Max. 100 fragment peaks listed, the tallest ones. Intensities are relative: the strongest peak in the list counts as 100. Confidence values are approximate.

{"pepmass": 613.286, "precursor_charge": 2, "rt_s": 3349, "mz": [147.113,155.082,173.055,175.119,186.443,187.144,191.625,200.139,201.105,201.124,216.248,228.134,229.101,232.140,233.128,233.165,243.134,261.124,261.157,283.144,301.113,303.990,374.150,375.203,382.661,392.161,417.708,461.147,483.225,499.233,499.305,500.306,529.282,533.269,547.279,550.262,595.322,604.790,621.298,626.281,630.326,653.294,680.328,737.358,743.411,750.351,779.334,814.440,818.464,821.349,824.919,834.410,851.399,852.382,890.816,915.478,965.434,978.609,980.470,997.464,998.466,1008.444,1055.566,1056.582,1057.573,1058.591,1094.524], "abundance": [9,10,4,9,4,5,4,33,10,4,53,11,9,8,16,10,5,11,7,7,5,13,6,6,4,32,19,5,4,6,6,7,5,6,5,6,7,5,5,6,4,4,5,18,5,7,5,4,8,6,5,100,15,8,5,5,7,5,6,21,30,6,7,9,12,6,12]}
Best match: MPYPGFTAEGR (99%)
Theoretical neutral mass: 1224.5597 Da; Bond coverage: 8 of 10; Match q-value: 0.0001; Protein's organism: Bos taurus; Measured neutral mass: 1224.557 Da
Matched peaks: {"175.119": "y1", "201.105": "a2", "229.101": "b2", "232.140": "y2", "374.150": "b3-H2O", "392.161": "b3", "417.708": "y8++", "499.233": "y9++", "533.269": "y5", "680.328": "y6", "737.358": "y7", "834.410": "y8", "997.464": "y9", "1094.524": "y10"}
Likely also present: NLFTEAGC[Carbamidomethyl]SVK, 2+, precursor 613.30. Ions: y1 147.113, b2 228.134, b3 375.203, y5 550.262, y6 621.298, y9 998.466

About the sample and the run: The origin of the sample is Bos taurus. Sample details: material: hypothalamic arcuate nucleus. Digestion: trypsin. The fragmentation method was HCD, and the measurements were made on Q Exactive HF.